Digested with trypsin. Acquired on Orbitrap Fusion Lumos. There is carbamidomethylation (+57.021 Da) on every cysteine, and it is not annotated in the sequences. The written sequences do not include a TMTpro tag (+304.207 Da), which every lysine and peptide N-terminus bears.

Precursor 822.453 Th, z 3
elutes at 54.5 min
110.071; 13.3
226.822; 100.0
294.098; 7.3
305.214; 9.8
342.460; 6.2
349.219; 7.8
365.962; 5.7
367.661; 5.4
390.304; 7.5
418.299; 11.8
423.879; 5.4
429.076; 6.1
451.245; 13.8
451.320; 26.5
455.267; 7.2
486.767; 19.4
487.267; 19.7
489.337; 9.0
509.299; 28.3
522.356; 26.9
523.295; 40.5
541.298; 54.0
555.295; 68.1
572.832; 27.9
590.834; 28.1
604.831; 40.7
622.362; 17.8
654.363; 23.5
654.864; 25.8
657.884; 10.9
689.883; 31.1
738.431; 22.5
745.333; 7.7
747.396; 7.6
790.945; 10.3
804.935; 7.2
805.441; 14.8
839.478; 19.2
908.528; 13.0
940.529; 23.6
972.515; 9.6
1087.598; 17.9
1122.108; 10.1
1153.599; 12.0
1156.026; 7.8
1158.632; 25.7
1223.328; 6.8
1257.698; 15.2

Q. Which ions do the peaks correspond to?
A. [(451.320, "y1 +K"), (522.356, "y2 +A"), (738.431, "y4 +SE"), (839.478, "y5 +T"), (940.529, "y6 +T"), (1087.598, "y7 +F"), (1158.632, "y8 +A"), (1257.698, "y9 +V"), (418.299, "b1 +L"), (489.337, "b2 +A"), (349.219, "b4²⁺ +HA"), (451.245, "b6²⁺ +M(ox)G"), (486.767, "b7²⁺ +A"), (555.295, "b8²⁺ +H"), (604.831, "b9²⁺ +V"), (654.363, "b10²⁺ +V"), (689.883, "b11²⁺ +A"), (908.528, "b7-CH4SO"), (804.935, "b13-H2O²⁺"), (390.304, "a1"), (110.071, "imm. H"), (305.214, "whole tag"), (487.267, "b7²⁺ iso1"), (654.864, "b10²⁺ iso1")]

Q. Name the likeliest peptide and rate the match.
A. LAHAM(ox)GAHVVAFTTSEAK
Reliability: confident, 99%

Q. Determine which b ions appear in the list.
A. b1, b2, b4, b6, b7, b8, b9, b10 and b11.

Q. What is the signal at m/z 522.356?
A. Identity of m/z 522.356: y2 - the last 2 residues (AK), charge 1+.

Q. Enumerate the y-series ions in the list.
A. y1, y2, y4, y5, y6, y7, y8 and y9.